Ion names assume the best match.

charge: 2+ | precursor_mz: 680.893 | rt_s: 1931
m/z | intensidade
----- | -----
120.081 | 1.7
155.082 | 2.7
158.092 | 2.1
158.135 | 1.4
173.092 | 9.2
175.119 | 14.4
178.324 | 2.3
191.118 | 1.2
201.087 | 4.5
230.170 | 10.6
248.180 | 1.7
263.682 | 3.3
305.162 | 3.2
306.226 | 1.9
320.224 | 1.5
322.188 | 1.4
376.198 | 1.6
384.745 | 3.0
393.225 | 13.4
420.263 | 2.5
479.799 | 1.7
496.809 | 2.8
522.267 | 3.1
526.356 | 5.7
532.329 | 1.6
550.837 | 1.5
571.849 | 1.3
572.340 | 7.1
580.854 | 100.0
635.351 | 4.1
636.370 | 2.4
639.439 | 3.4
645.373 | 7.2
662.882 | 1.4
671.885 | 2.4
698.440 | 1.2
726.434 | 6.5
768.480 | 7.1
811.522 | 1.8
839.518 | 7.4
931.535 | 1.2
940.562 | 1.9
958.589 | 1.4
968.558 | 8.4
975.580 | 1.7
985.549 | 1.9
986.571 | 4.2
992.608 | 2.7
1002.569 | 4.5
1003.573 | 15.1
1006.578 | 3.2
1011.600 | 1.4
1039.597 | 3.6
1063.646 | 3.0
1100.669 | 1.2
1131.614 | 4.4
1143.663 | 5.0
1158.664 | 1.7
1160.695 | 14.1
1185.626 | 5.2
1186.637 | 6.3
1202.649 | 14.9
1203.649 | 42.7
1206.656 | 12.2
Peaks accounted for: imm. F at 120.081, y1-NH3+ at 158.092, a2+ at 173.092, y1+ at 175.119, b2+ at 201.087, whole tag at 230.170, y2-NH3+ at 305.162, y2+ at 322.188, y3-NH3+ at 376.198, y3+ at 393.225, b6++ at 420.263, y6++ at 496.809, y4+ at 522.267, internal-PAK[TMT6plex] at 526.356, y7++ at 532.329, y8-H2O++ at 571.849, y8-NH3++ at 572.340, y8++ at 580.854, y5+ at 635.351, y9-H2O++ at 636.370, internal-PAK[TMT6plex]I at 639.439, y9++ at 645.373, parent-H2O++ at 671.885, a5+ at 698.440, b5+ at 726.434, internal-PAK[TMT6plex]IE at 768.480, a6+ at 811.522, b6+ at 839.518, a7+ at 940.562, b7+ at 968.558, y6-NH3+ at 975.580, y6+ at 992.608, a8+ at 1011.600, b8+ at 1039.597, y7+ at 1063.646, y8-NH3+ at 1143.663, y8+ at 1160.695
Proposed peptide: AEPAK[TMT6plex]IEAFR - 99%
Modified residues: a TMT 6/10/11-plex tag on K5; Elemental formula: C59[13C]4H102N15[15N]O17; Matched intensity: 65%; Cleavages seen: 9 of 9; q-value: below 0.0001; From protein: Phosphoglycerate kinase 1 (PGK1, P00558); Protein positions: 142-151; Protein's organism: Homo sapiens; Observed mass: 1359.771 Da

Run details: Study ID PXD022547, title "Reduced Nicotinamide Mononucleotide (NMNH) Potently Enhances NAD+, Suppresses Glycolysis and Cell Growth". The material is from Homo sapiens. Experimental condition: material: cultured cells. Digested with trypsin. Spectra from Orbitrap Fusion Lumos, fragmentation method HCD.